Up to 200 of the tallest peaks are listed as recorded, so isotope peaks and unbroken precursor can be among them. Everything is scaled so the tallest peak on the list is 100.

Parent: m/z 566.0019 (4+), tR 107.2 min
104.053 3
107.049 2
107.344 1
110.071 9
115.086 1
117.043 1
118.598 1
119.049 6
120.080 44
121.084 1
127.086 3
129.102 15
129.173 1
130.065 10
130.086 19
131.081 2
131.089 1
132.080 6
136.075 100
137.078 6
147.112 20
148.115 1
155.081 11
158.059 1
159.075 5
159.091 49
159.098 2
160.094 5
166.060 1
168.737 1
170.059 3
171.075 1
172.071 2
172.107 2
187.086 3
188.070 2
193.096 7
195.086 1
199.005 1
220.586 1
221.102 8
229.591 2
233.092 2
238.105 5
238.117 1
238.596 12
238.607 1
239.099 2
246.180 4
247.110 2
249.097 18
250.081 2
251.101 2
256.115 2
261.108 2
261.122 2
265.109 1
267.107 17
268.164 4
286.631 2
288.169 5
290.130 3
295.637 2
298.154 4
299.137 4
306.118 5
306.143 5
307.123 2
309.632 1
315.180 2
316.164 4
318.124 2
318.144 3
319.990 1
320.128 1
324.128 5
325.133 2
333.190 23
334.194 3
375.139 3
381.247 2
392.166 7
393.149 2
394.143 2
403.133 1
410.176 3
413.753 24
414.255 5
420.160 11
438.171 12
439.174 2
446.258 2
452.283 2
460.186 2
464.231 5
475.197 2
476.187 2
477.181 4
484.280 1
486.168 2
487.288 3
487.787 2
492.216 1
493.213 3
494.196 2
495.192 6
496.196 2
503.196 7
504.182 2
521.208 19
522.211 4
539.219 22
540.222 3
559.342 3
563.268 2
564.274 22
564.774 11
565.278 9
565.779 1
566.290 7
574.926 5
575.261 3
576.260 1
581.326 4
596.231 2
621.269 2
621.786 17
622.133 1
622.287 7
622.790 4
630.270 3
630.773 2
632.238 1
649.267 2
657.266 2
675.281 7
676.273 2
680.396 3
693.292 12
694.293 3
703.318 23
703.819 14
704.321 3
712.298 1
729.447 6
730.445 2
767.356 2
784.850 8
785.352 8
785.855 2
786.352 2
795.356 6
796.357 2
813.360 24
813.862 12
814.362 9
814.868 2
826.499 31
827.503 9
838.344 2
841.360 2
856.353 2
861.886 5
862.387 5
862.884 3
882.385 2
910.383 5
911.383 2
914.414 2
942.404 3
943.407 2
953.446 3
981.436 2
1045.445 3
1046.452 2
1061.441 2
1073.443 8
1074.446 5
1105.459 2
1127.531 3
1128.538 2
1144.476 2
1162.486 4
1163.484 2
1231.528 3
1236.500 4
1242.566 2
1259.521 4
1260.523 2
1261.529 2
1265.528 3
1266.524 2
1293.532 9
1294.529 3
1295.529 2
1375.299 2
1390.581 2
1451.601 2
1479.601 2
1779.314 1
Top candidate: EHGNTPGYYDGRYWTMWK (confidence 99%)
Mods: none
Chemical formula: C104H137N27O29S
Error: -0.5 ppm
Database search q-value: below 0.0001
Annotated peaks: 104.053 = imm M; 110.071 = imm H; 127.086 = PG-CO internal; 129.102 = y1-H2O; 130.086 = y1-NH3; 131.089 = y1-NH3 13C; 136.075 = imm Y; 137.078 = imm Y 13C; 147.112 = y1; 148.115 = y1 13C; 155.081 = PG internal; 159.091 = imm W; 160.094 = imm W 13C; 172.071 = GN internal; 195.086 = HG internal; 233.092 = TM internal; 249.097 = b2-H2O; 261.108 = b5-H2O²⁺; 267.107 = b2; 290.130 = MW-CO internal; 306.118 = b3-H2O; 307.123 = b3-H2O 13C; 309.632 = b6-H2O²⁺; 315.180 = y2-H2O; 316.164 = y2-NH3; 318.124 = MW internal; 318.144 = PGY internal; 324.128 = b3; 325.133 = b3 13C; 333.190 = y2; 334.194 = y2 13C; 410.176 = a4; 420.160 = b4-H2O; 438.171 = b4; 439.174 = b4 13C; 464.231 = y3; 492.216 = YDGR internal; 521.208 = b5-H2O; 522.211 = b5-H2O 13C; 539.219 = b5; 540.222 = b5 13C; 563.268 = GRYW internal; 564.274 = y8²⁺; 564.774 = y8²⁺ 13C; 565.278 = y8²⁺ 13C2; 565.779 = y8²⁺ 13C3; 574.926 = y13³⁺; 575.261 = y13³⁺ 13C; 596.231 = b11²⁺; 621.786 = y9²⁺; 622.287 = y9²⁺ 13C; 622.790 = y9²⁺ 13C2; 675.281 = b7-H2O; 693.292 = b7; 694.293 = b7 13C; 703.318 = y10²⁺; 703.819 = y10²⁺ 13C; 704.321 = y10²⁺ 13C2; 784.850 = y11²⁺; 785.352 = y11²⁺ 13C; 785.855 = y11²⁺ 13C2; 786.352 = y11²⁺ 13C3; 813.360 = y12²⁺; 813.862 = y12²⁺ 13C; 814.362 = y12²⁺ 13C2; 814.868 = y12²⁺ 13C3; 838.344 = b8-H2O; 856.353 = b8; 861.886 = y13²⁺; 862.387 = y13²⁺ 13C; 862.884 = y13²⁺ 13C2; 914.414 = y6; 1127.531 = y8; 1128.538 = y8 13C; 1242.566 = y9
Probably mixed in: TGFPGLIAEVK (2+, m/z 566.32): 159.075 = b2; 246.180 = y2; 306.143 = b3; 446.258 = y4; 559.342 = y5; 729.447 = y7; 826.499 = y8

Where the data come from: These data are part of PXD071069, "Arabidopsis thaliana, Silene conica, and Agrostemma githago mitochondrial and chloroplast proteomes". Proteolysis: trypsin. How were the spectra acquired? On Q Exactive HF, using HCD.